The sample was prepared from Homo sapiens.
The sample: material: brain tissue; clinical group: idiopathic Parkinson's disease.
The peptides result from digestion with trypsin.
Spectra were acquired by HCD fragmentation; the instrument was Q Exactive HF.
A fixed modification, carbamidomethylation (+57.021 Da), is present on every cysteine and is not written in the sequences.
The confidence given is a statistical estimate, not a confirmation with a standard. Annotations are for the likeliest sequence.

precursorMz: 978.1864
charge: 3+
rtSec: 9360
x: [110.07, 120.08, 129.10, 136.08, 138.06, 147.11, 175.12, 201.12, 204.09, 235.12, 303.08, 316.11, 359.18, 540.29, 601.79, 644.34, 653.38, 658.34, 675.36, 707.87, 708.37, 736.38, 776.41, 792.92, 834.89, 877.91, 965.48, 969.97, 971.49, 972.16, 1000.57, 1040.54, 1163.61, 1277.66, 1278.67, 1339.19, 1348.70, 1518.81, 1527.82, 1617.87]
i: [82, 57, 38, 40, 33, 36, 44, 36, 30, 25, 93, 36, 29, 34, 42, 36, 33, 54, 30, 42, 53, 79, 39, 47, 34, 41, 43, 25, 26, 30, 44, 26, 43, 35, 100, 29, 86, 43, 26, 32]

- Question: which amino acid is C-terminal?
  The residue is lysine (K).

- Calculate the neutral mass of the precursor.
  2931.537 Da; that is (m/z − 1.00728) times 3.

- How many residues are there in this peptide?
  Length: 25 residues.

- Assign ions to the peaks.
  147.11 [y1]; 540.29 [y4]; 653.38 [y5]; 1000.57 [y8]; 1163.61 [y9]; 1277.66 [y10]; 1348.70 [y11]; 1518.81 [y13]; 1617.87 [y14]; 1278.67 [y22^2+]; 359.18 [b6^2+]; 601.79 [b10^2+]; 658.34 [b11^2+]; 707.87 [b12^2+]; 736.38 [b13^2+]; 792.92 [b14^2+]; 129.10 [y1-H2O]; 972.16 [prec-H2O^3+]; 110.07 [immonium H]; 136.08 [immonium Y]; 708.37 [b12^2+ M+1]

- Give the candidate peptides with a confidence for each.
  [Gln->pyro-Glu]-QKHPDKDLEQLVGIANYYALLHQQK (prob. 99%)

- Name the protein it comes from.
  Sodium/calcium exchanger 2 (SLC8A2, Q9UPR5), residues 324 to 348.

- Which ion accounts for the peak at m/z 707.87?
  At m/z 707.87: b12^2+, corresponding to the first 12 residues (QKHPDKDLEQLV), charge 2+.